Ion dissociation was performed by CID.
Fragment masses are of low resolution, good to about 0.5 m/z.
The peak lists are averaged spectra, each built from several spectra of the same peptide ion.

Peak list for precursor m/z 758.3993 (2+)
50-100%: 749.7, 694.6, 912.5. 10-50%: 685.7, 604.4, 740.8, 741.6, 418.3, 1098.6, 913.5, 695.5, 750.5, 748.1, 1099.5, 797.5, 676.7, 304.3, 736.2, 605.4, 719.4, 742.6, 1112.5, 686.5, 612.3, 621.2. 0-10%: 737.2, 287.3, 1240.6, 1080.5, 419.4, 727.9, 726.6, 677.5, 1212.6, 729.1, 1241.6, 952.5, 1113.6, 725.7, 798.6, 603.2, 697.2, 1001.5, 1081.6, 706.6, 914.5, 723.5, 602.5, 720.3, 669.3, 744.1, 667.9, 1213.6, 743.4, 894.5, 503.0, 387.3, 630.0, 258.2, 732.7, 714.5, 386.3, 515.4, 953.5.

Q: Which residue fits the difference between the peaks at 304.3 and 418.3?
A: The spacing of 114.0 matches asparagine (N), whose residue mass is 114.0.

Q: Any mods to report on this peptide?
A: Modifications to report: none.

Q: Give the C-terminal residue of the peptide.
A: Lysine, K.

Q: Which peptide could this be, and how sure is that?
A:
  FRNPPGKDSLQEK	99%

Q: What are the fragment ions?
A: y2-H2O at 258.2, b2-NH3 at 287.3, b2 at 304.3, y3-H2O at 386.3, y3-NH3 at 387.3, b3 at 418.3, b3 iso1 at 419.4, b4 at 515.4, y5 at 604.4, y5 iso1 at 605.4, b5 at 612.3, b6 at 669.3, y6 at 719.4, y6 iso1 at 720.3, prec-H2O++ at 749.7, b7 at 797.5, b7 iso1 at 798.6, b8-H2O at 894.5, b8 at 912.5, b8 iso1 at 913.5, y9 at 1001.5, y10 at 1098.6, y10 iso1 at 1099.5, b10 at 1112.5, b10 iso1 at 1113.6, b11 at 1240.6, b11 iso1 at 1241.6

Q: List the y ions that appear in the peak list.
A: y5, y6, y9 and y10.

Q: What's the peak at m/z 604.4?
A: m/z 604.4 is assigned as y5, that is, the last 5 residues (SLQEK), charge 1+.

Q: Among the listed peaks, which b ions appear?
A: b2, b3, b4, b5, b6, b7, b8, b10 and b11.